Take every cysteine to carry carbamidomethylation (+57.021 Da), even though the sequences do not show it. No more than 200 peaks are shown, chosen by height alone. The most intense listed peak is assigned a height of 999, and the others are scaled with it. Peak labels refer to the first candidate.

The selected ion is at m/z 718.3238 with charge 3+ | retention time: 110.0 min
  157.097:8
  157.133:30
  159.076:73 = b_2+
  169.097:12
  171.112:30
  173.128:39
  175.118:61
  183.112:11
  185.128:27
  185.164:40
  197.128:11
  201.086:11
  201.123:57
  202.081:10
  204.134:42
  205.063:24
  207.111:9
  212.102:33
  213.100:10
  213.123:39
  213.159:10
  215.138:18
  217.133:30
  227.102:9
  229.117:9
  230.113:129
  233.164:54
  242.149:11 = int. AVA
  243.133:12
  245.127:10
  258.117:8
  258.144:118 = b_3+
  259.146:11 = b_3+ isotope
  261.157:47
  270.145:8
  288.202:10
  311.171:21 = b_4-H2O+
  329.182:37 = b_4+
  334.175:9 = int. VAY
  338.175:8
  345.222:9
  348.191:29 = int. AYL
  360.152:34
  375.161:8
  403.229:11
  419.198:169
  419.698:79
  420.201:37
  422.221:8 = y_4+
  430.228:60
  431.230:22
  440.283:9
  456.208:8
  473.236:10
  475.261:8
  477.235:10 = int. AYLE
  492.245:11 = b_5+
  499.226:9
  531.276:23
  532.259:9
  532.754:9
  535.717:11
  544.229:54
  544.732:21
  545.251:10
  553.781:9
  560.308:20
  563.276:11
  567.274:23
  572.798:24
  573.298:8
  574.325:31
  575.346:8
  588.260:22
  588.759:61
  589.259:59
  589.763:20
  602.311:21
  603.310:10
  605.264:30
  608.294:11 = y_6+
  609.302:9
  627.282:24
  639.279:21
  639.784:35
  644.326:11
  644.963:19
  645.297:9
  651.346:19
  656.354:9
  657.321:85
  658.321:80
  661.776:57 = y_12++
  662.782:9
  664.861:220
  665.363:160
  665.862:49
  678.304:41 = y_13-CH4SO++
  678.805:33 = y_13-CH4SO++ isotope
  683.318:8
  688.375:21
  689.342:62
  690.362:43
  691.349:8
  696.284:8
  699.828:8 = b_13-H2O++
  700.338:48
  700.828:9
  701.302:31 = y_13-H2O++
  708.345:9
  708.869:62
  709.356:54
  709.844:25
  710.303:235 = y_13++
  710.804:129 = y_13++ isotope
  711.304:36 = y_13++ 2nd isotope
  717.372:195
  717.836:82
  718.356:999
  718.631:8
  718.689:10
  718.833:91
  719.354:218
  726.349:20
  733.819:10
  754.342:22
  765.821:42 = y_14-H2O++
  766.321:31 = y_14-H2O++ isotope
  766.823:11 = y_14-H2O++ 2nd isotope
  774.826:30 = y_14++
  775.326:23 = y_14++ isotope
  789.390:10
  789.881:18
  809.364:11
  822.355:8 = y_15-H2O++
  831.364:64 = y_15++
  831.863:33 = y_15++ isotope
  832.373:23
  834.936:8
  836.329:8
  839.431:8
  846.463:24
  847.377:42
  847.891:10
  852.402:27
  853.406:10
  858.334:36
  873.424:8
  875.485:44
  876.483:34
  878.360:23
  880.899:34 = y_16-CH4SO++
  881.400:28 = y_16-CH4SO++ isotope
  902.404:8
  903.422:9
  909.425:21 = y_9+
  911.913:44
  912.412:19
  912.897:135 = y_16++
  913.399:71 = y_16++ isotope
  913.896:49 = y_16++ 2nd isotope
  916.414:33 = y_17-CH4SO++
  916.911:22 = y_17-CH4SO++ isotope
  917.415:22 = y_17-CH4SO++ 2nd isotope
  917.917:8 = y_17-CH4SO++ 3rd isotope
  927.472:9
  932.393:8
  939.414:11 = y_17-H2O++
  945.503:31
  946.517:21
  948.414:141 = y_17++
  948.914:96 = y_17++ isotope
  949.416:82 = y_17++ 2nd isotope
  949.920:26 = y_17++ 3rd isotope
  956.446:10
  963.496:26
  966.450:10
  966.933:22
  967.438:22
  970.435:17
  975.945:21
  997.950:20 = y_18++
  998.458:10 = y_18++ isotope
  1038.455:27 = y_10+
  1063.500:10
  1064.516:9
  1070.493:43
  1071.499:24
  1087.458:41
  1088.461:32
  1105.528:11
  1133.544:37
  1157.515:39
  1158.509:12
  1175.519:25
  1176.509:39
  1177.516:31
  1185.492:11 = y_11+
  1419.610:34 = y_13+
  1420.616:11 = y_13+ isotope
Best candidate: SAVAYLEPHM[Oxidation]ETAEGESTSK, probability 0.99
PTMs: oxidation on M10
Share of listed intensity explained: 27%
Bond coverage: 12 of 19
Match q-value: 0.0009
Observed mass: 2151.950 Da

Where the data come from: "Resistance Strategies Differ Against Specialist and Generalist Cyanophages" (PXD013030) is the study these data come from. Sample conditions: organism: Synechococcus; treatment: cyanophage infection. Enzymatic digestion was performed using trypsin. Mass spectrometer Q Exactive, fragmentation HCD.